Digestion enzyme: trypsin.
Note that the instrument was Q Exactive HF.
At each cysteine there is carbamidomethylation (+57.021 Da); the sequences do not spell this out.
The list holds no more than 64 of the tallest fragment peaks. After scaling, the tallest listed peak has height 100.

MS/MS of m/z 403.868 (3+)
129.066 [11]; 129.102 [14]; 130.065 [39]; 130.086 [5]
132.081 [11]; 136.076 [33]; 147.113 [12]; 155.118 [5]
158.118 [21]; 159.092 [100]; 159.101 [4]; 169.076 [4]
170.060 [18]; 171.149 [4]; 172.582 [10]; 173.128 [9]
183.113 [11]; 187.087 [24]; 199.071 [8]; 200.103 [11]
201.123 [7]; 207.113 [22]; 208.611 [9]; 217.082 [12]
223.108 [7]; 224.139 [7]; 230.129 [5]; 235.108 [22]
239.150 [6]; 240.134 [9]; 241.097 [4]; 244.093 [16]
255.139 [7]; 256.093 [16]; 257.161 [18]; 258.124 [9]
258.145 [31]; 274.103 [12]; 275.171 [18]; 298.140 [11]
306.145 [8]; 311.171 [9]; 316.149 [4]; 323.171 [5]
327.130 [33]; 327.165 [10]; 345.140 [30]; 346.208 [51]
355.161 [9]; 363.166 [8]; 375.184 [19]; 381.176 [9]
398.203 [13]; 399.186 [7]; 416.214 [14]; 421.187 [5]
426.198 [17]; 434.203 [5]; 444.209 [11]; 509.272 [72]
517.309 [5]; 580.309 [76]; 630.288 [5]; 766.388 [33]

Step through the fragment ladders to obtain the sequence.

The precursor is at m/z 403.868, its charge is 3+, and its neutral mass is 1208.582 Da.

y ladder, read from the C-terminal end, beginning with water plus a proton (19.018):
y1 147.113: +128.095 = K
y2 275.171: +128.058 = Q
y3 346.208: +71.037 = A
y4 509.272: +163.064 = Y
y5 580.309: +71.037 = A
y6 766.388: +186.079 = W
Going from the last y ion to the whole peptide (MH+): 443.20 = a stretch that the mass alone does not identify

b fragments, read from the N-terminus, starting with one proton (1.007):
b 129.066: +128.059 = a gap that may be Q, or A + G (this step gives no order)
b 244.093: +115.027 = D
b 345.140: +101.047 = T
b 444.209: +99.069 = V
b 630.288: +186.079 = W

The steps fix (128.059 Da)DTVWAYAQK, where a mass stands for residues that they leave open.

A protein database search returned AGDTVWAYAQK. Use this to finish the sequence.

AG weighs 128.059, for the gap of 128.059.
The whole peptide comes to 1208.583 Da, against 1208.582 measured.

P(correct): 99%
Ions assigned:
- immonium W, 159.092
- y5, 580.309
- y4, 509.272
- y3, 346.208
- immonium Y, 136.076
- b4-18, 327.130
- y6, 766.388
- y2-17, 258.145
- b4, 345.140
- int(AY), 235.108
- int(AY-28), 207.113
- y6-17(2+), 375.184
- y2, 275.171
- y2-18, 257.161
- b5-18, 426.198
- b3, 244.093
- int(GDT-18), 256.093
- a5, 416.214
- y1-18, 129.102
- int(GDT), 274.103
- y1, 147.113
- int(DT), 217.082
- b2, 129.066
- b5, 444.209
- int(DTV-18), 298.140
- int(TV-18), 183.113
- int(AQ), 200.103
- int(TV-28), 173.128
- int(WA), 258.124
- int(YAQ), 363.166
- int(DT-18), 199.071
- int(AYA), 306.145
- int(TV), 201.123
- y4(2+), 255.139
- int(WA-28), 230.129
- b6, 630.288
- int(WAY), 421.187
- y1-17, 130.086
- int(AYAQ), 434.203
- int(DTV), 316.149